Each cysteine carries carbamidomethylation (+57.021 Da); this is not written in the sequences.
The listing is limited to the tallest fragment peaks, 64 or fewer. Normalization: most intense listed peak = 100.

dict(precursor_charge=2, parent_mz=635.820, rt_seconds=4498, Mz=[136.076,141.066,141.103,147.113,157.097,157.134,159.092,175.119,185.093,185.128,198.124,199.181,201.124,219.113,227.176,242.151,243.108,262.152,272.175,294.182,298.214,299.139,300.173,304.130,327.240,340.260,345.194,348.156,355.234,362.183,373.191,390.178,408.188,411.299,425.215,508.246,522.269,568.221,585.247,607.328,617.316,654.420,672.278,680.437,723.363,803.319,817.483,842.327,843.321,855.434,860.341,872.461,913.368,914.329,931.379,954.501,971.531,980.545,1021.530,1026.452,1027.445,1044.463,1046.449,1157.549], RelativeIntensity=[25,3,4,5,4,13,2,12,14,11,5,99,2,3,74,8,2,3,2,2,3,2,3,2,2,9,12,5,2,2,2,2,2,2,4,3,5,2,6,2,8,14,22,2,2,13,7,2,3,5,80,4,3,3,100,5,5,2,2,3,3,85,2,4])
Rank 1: LIIAGMSCYSR
Conf.: 99%
Next best: none close
Modifications: only the fixed ones
Elemental formula: C54H91N15O16S2
Monoisotopic mass: 1269.6210 Da
Backbone bonds with an ion: 10 of 10
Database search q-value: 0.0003
Protein match: Serine hydroxymethyltransferase (692975, Q2F5L3)
Taxon: Bombyx mori
Marked peaks: 136.08 = Imm-Y, 157.13 = internal IA-CO, 175.12 = y1, 185.13 = internal IA, 199.18 = a2, 227.18 = b2, 242.15 = internal IAG, 262.15 = y2, 298.21 = internal IIA, 340.26 = b3, 355.23 = internal IIAG, 373.19 = internal IAGM, 408.19 = y3-NH3, 411.30 = b4, 425.22 = y3, 568.22 = y4-NH3, 585.25 = y4, 672.28 = y5, 803.32 = y6, 842.33 = y7-H2O, 843.32 = y7-NH3, 860.34 = y7, 913.37 = y8-H2O, 931.38 = y8, 1026.45 = y9-H2O, 1027.45 = y9-NH3, 1044.46 = y9, 1157.55 = y10

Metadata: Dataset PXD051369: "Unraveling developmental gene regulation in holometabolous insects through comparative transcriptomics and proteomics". In terms of species, the sample is from Bombyx mori. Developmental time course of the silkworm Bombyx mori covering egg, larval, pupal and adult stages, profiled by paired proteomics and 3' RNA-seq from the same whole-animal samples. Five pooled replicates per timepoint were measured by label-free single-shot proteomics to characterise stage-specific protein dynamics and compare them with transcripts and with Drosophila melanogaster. Recorded for this sample: material: whole animal; time: pupa, day 3 post-pupation; stage: pupa. Enzymatic digestion was performed using trypsin. The peptide ions were fragmented by HCD; the mass spectrometer was Orbitrap Exploris 480.